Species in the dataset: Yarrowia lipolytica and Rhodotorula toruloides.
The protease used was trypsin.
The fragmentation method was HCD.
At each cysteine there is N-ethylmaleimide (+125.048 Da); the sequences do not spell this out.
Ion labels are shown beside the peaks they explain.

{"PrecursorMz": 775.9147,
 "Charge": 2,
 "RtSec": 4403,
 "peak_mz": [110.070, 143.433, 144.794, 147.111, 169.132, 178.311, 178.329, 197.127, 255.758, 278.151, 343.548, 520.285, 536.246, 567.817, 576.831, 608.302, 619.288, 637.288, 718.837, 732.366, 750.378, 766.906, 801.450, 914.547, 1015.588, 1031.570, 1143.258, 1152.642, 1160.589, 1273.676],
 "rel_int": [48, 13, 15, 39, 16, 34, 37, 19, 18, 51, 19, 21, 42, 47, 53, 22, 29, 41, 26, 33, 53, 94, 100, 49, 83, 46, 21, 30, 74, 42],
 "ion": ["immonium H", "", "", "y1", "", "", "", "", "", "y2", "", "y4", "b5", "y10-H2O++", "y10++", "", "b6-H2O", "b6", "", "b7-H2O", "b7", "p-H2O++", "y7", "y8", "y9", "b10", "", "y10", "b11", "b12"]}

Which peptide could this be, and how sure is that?
  [Gln->pyro-Glu]-QTSVHTLPAIELMK (firm)

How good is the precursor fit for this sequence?
The calculated value is m/z 775.9160, and the resulting error is -1.7 ppm.

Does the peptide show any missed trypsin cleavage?
Missed cleavages: none.

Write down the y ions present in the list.
y1, y2, y4, y7, y8, y9 and y10.

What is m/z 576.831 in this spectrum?
The signal at m/z 576.831 is annotated y10++: the last 10 residues (HTLPAIELMK), charge 2+.